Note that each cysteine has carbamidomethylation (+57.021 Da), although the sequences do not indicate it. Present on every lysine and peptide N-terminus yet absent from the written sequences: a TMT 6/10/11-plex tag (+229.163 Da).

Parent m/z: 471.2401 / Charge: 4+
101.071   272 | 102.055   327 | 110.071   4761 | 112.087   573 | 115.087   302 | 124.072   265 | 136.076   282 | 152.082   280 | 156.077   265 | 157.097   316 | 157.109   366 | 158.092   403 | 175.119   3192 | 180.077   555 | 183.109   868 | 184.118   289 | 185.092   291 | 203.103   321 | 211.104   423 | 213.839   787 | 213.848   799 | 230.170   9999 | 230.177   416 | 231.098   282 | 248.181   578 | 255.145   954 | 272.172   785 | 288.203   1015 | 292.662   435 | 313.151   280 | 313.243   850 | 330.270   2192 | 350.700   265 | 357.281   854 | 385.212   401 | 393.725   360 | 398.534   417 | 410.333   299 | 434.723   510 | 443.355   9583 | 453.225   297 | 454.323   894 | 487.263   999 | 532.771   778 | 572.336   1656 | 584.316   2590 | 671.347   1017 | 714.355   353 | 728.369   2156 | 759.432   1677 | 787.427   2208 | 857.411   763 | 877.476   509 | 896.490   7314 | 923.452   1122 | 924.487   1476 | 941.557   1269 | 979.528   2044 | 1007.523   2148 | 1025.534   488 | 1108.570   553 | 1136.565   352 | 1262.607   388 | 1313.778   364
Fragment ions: 175.119 = y1 +R | 272.172 = y2 +P | 487.263 = y4 +SQ | 584.316 = y5 +P | 292.662 = y5^2 | 671.347 = y6 +S | 728.369 = y7 +G | 857.411 = y8 +E | 572.336 = b3 +RAD | 350.700 = b5^2 +AG | 787.427 = b6 +S | 924.487 = b7 +H | 1025.534 = b8 +T | 157.109 = y1-H2O | 158.092 = y1-NH3 | 255.145 = y2-NH3 | 385.212 = b6-H2O^2 | 1007.523 = b8-H2O | 1136.565 = b9-H2O | 759.432 = a6 | 896.490 = a7 | 313.151 = PSQ internal | 101.071 = imm. Q | 102.055 = imm. E | 110.071 = imm. H | 112.087 = imm. R-NH3 | 230.170 = intact tag
Matches:
#1 RADAGSHTEGSPSQPR - secure, 99%
PTMs: only the fixed ones
Formula: C73[13C]4H125N26[15N]O28
Explained intensity: 60%
Bonds covered: 11 of 15
Observed mass: 1880.931 Da
Stretches of unproven order: R1-D3, A4-G5, S13-Q14

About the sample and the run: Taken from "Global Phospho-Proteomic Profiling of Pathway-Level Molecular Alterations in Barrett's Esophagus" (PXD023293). The sample originates from Homo sapiens. The sample: material: esophageal biopsy; multiplexed: Barrett's esophagus, paired adjacent normal and non-Barrett's control biopsies. Digestion protease: trypsin. Spectra were acquired on Q Exactive HF-X. Multiply charged fragments may be listed at their singly charged m/z, since the data were charge-deconvoluted.